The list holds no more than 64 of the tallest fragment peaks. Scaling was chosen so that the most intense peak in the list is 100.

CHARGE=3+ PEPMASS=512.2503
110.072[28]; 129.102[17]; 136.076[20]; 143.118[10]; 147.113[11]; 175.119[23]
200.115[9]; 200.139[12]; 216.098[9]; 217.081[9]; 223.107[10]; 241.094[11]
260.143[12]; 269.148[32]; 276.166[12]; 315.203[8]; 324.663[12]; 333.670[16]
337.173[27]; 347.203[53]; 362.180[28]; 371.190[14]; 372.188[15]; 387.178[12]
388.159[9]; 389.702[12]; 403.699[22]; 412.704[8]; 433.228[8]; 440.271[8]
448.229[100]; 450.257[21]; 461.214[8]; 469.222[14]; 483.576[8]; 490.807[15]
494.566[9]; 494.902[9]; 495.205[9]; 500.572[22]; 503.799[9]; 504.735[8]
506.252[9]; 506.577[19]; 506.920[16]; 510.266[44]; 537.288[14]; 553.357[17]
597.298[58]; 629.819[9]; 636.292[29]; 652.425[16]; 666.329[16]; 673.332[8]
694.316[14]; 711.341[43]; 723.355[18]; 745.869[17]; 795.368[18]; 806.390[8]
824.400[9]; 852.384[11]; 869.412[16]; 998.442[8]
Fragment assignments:
110.072  imm. H
136.076  imm. Y
175.119  y1
200.115  b1
216.098  int TN
217.081  int SE
260.143  b4-H2O^2+
269.148  b4^2+
276.166  y2
324.663  b5-H2O^2+
333.670  b5^2+
337.173  b2
347.203  y3
362.180  b6^2+
403.699  b7-H2O^2+
412.704  b7^2+
433.228  b3-NH3
450.257  b3
461.214  b8-NH3^2+
506.577  parent-NH3^3+
510.266  y4
537.288  b4
597.298  y5
666.329  b5
694.316  y6-NH3
711.341  y6
723.355  b6
795.368  y7-NH3
806.390  b7-H2O
824.400  b7
852.384  y8-NH3
869.412  y8
Call: [Carbamyl]-RHLSEGTNSYATR [high]
Molecular formula: C62H99N23O23
Intensity explained: 57%
Protein: MORC family CW-type zinc finger protein 3 (MORC3, Q14149)
Residues: 511-523
Taxon: Homo sapiens

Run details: Species of origin: Homo sapiens. Digestion was done with trypsin. MS/MS fragmentation: HCD.